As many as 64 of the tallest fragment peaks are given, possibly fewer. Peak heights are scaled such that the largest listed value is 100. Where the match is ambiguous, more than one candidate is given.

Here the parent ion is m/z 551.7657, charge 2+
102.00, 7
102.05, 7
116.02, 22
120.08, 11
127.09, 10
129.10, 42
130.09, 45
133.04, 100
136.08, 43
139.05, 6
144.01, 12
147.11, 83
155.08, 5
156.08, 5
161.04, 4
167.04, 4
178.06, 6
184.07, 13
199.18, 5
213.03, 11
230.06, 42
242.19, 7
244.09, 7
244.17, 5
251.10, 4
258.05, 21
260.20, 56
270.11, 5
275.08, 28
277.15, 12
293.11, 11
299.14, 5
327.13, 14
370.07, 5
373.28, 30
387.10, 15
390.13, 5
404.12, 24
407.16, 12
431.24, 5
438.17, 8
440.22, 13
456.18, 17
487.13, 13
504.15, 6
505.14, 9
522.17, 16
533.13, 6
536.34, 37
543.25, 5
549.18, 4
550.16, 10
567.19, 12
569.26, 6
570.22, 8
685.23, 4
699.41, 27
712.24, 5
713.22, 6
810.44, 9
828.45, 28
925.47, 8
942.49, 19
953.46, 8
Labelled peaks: 147.11 [y1 +K], 260.20 [y2 +L], 373.28 [y3 +L], 536.34 [y4 +Y], 699.41 [y5 +Y], 828.45 [y6 +E], 942.49 [y7 +N], 275.08 [b2 +C[Carbamidomethyl]N], 404.12 [b3 +E], 567.19 [b4 +Y], 129.10 [y1-18], 130.09 [y1-17], 242.19 [y2-18], 810.44 [y6-18], 925.47 [y7-17], 258.05 [b2-17], 387.10 [b3-17], 549.18 [b4-18], 550.16 [b4-17], 712.24 [b5-18], 713.22 [b5-17], 133.04 [a1], 543.25 [precursor-17^2+], 244.09 [int NE], 277.15 [int YL], 293.11 [int EY], 299.14 [int YY-28], 327.13 [int YY], 407.16 [int NEY], 438.17 [int EYY-18], 440.22 [int YYL], 456.18 [int EYY], 569.26 [int EYYL], 570.22 [int NEYY], 102.05 [imm E], 136.08 [imm Y]
Putative peptide: C[Carbamidomethyl]NEYYLLK
Conf.: 99%
Next best: none found
Mods: carbamidomethylation on C1 | Error: +0.3 ppm | Share of listed intensity explained: 76% | Cleavages seen: 7 of 7 | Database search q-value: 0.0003 | From protein: Coagulation factor XIII B chain (F13b, Q07968) | Protein's organism: Mus musculus | Observed mass: 1101.517 Da | Stretches of unproven order: none

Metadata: Derived from Mus musculus. Sample conditions: material: blood plasma. Proteins were cut into peptides with trypsin. Fragmentation mode: HCD.